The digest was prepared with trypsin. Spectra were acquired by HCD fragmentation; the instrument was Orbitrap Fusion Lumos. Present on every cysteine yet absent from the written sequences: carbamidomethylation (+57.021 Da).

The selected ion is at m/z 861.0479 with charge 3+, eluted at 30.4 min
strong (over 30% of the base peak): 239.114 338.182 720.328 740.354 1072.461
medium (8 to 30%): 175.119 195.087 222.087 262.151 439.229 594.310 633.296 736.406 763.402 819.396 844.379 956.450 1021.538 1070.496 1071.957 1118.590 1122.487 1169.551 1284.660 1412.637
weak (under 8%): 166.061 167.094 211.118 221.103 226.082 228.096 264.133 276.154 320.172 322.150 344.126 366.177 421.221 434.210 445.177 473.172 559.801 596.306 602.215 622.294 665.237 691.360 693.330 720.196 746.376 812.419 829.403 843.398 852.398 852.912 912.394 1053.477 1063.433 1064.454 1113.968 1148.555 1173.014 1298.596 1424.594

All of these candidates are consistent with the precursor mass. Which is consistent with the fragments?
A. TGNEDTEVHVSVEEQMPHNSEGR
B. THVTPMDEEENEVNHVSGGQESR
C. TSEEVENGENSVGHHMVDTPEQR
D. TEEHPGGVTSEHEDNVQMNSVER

Result: B, THVTPMDEEENEVNHVSGGQESR. Matched b and y ions: 2 for A, 14 for B, 1 for C and 1 for D.

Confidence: firm
Marked peaks: 175.119 -> y1+; 211.118 -> a2+; 221.103 -> b2-H2O+; 239.114 -> b2+; 262.151 -> y2+; 320.172 -> b3-H2O+; 338.182 -> b3+; 344.126 -> int. PMD; 421.221 -> b4-H2O+; 439.229 -> b4+; 445.177 -> int. TPMD; 473.172 -> int. PMDE; 602.215 -> int. PMDEE; 633.296 -> y6+; 720.328 -> y7+; 819.396 -> y8+; 956.450 -> y9+; 1053.477 -> y10-NH3+; 1063.433 -> y19-NH3++; 1070.496 -> y10+; 1071.957 -> y19++; 1072.461 -> y19++ isotope; 1113.968 -> y20-NH3++; 1122.487 -> y20++; 1298.596 -> y12+; 1412.637 -> y13+